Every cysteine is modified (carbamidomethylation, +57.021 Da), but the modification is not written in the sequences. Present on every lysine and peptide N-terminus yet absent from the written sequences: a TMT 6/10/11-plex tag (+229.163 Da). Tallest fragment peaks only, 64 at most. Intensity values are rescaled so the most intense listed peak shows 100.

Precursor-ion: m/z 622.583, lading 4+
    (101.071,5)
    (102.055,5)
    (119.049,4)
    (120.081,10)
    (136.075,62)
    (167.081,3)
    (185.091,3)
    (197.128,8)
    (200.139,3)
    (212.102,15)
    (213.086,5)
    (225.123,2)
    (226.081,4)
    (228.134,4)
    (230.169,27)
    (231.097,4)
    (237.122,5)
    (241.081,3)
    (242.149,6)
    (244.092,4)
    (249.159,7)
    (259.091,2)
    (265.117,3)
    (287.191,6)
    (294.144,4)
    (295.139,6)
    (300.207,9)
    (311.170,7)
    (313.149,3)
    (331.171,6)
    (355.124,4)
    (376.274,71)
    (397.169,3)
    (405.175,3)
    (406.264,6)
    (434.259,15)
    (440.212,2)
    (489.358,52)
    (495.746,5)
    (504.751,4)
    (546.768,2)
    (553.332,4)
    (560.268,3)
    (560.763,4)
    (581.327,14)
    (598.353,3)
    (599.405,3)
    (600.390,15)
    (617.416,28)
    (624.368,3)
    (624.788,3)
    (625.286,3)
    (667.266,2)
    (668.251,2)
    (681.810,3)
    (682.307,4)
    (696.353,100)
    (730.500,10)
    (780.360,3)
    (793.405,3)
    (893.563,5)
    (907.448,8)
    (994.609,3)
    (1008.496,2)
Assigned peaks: y1 +K = 376.274, y2 +L = 489.358, y3 +Q = 617.416, y4 +L = 730.500, y5 +Y = 893.563, y6 +T = 994.609, b1 +G = 287.191, b2 +F = 434.259, b3 +F = 581.327, b4 +D = 696.353, b5 +P = 793.405, b6 +N = 907.448, b7 +T = 1008.496, y3-H2O = 599.405, y3-NH3 = 600.390, a2 = 406.264, a3 = 553.332, int DP-CO = 185.091, int NL-CO = 200.139, int PN = 212.102, int DP = 213.086, int EN-H2O = 226.081, int NL = 228.134, int TE = 231.097, int TY-CO = 237.122, int EE-H2O = 241.081, int LQ = 242.149, int EN = 244.092, int EE = 259.091, int TY = 265.117, int PNT-H2O = 295.139, int PNT = 313.149, immonium Q = 101.071, immonium E = 102.055, immonium F = 120.081, immonium Y = 136.075, whole tag = 230.169
Leading candidate: GFFDPNTEENLTYLQLK
Est. probability: 0.99
Close rivals: none found
PTMs: only the fixed ones
Molecular formula: C109[13C]8H177N23[15N]2O34
Monoisotopic mass: 2486.3099 Da
Cleavages seen: 13 of 16
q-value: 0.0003
Protein match: Desmoplakin (Dsp, E9Q557)
Position in protein: 2426-2442
Taxon: Mus musculus
Neutral mass: 2486.303 Da

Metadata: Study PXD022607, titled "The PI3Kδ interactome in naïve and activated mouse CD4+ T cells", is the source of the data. The origin of the sample is Mus musculus. The enzyme used for digestion was trypsin. Setup: Q Exactive Plus, HCD.